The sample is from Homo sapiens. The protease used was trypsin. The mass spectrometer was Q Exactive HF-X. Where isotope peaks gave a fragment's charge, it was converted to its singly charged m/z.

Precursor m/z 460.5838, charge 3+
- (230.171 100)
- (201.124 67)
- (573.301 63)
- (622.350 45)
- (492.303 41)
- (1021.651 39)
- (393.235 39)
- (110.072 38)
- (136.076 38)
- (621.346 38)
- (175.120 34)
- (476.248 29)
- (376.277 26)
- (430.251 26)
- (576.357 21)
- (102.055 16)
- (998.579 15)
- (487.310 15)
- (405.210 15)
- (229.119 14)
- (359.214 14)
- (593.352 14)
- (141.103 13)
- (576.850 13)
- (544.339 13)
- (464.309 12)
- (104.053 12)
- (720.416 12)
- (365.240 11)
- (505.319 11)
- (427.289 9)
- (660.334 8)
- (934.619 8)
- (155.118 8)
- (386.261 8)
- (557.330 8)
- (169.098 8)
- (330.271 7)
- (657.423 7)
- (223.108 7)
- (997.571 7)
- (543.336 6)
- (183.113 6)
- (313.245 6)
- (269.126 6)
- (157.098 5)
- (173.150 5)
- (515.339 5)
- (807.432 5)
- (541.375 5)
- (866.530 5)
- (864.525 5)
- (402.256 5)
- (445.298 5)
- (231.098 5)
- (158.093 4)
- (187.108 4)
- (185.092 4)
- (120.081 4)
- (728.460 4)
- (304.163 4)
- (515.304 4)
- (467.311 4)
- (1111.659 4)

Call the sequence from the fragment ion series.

Since the precursor at m/z 460.5838 has charge 3+, its neutral mass is 1378.730 Da.

The y-ion series, read from the C-terminus, with a start of 19.018 (water plus a proton):
y1 175.120: +156.102 = R
y2 304.163: +129.043 = E
y3 405.210: +101.047 = T
y4 476.248: +71.038 = A
y5 573.301: +97.053 = P
y6 660.334: +87.033 = S
Intact peptide (MH+) less the final y ion: 719.40 = a gap that this step does not resolve

b-ion series, N-terminus onward, starting at 1.007 (a proton):
b1 393.235: +392.228 = Y with the terminal +229.16
b2 492.303: +99.068 = V
b3 621.346: +129.043 = E
b4 720.416: +99.070 = V

The peptide (tmt)-YVEVSPATER is the match, with a theoretical mass of 1378.730 Da.

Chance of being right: 99%
Fragment annotation: imm E (102.055); imm Y (136.076); y1-NH3 (158.093); y1 (175.120); intact tag (230.171); y2 (304.163); a1 (365.240); b1 (393.235); y3 (405.210); a2 (464.309); y4 (476.248); b2 (492.303); y5 (573.301); a3 (593.352); b3 (621.346); y6 (660.334); b4 (720.416)